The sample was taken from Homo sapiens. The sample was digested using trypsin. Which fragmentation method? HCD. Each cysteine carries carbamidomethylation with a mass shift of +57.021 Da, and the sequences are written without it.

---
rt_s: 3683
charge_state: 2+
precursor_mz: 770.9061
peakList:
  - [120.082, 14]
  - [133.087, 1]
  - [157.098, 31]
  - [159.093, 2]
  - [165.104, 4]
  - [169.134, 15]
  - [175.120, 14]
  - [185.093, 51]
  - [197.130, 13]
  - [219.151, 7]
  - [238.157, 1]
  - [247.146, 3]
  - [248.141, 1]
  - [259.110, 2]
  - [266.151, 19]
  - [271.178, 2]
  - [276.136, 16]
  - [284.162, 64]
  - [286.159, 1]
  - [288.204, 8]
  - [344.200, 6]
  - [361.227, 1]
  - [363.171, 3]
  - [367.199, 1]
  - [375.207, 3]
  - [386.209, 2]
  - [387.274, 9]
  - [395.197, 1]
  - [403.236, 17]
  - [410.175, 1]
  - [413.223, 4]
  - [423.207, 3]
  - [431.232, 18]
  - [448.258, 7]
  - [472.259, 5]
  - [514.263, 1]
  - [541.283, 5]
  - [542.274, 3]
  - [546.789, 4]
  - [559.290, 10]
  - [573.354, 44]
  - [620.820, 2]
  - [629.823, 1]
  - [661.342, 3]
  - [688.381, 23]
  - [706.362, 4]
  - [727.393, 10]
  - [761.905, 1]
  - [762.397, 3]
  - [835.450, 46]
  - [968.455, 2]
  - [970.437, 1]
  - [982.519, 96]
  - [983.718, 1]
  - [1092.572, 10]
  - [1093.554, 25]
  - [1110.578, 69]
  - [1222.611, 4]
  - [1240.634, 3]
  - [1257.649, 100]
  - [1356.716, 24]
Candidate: SPVFQFFDWVLR
Certainty: confident, 99%
Alternatives: nothing close
Mods: none | Chemical formula: C77H105N17O17 | Matched intensity: 95% | Cleavages seen: 11 of 11 | Protein: Urea transporter 2 (SLC14A2, Q15849) | Observed mass: 1539.798 Da
Ion assignments:
- 120.08: immonium F
- 157.10: a2
- 159.09: immonium W
- 169.13: int PV-CO
- 175.12: y1
- 185.09: b2
- 197.13: int PV
- 219.15: int VF-CO
- 247.15: int VF
- 248.14: int FQ-CO
- 266.15: b3-H2O
- 271.18: y2-NH3
- 276.14: int FQ
- 284.16: b3
- 288.20: y2
- 344.20: int PVF
- 375.21: int VFQ
- 387.27: y3
- 403.24: a4
- 410.18: int FFD
- 413.22: b4-H2O
- 423.21: int FQF
- 431.23: b4
- 472.26: int PVFQ
- 541.28: b5-H2O
- 546.79: y8-H2O++
- 559.29: b5
- 573.35: y4
- 620.82: y9-NH3++
- 688.38: y5
- 706.36: b6
- 727.39: y11++
- 761.91: prec-H2O++
- 762.40: prec-NH3++
- 835.45: y6
- 968.46: b8
- 982.52: y7
- 1092.57: y8-H2O
- 1093.55: y8-NH3
- 1110.58: y8
- 1257.65: y9
- 1356.72: y10